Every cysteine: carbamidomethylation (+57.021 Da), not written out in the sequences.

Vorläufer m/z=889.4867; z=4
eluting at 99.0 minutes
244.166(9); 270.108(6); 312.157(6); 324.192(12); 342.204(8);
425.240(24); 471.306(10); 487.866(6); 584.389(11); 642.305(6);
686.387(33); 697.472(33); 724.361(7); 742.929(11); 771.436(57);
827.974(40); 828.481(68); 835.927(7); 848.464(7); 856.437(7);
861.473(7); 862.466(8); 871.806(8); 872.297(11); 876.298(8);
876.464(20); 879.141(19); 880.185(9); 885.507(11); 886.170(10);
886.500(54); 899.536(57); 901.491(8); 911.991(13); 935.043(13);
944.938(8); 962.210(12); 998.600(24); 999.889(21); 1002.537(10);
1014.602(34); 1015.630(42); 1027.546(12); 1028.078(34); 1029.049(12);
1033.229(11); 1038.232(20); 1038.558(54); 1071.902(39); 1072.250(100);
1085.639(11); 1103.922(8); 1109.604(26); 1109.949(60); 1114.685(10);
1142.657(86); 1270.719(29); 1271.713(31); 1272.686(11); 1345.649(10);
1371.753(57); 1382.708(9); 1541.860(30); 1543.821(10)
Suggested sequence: EVLTDNNLGQRLFGETILGLTQGSVSDLLARPK (0.99)
Formula: C155H260N44O51; Precursor mass error: +2.0 ppm; Matched intensity: 60%; Bond coverage: 20 of 32; Protein's organism: Homo sapiens; Observed mass: 3553.918 Da
Peak assignments:
y2+ 244.166
b3-H2O+ 324.192
b3+ 342.204
b4-H2O+ 425.240
y4+ 471.306
y5+ 584.389
y13++ 686.387
y6+ 697.472
y14++ 742.929
y15++ 771.436
y16++ 827.974
y16++ isotope 828.481
y25+++ 886.170
y8+ 899.536
y18++ 935.043
y9+ 998.600
y28+++ 999.889
b19-NH3++ 1027.546
y20++ 1028.078
y29+++ 1038.232
y29+++ isotope 1038.558
y30+++ 1071.902
y10+ 1085.639
y31+++ 1109.604
y11+ 1142.657
y12+ 1270.719
y12+ isotope 1271.713
y13+ 1371.753
y15+ 1541.860

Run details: The sample was obtained from Homo sapiens. The sample: strain: U2OS; treatment: untreated; time: 0 h; extract: His10-SUMO-2 conjugate purification (denaturing). Digested with trypsin. How were the ions fragmented? By HCD.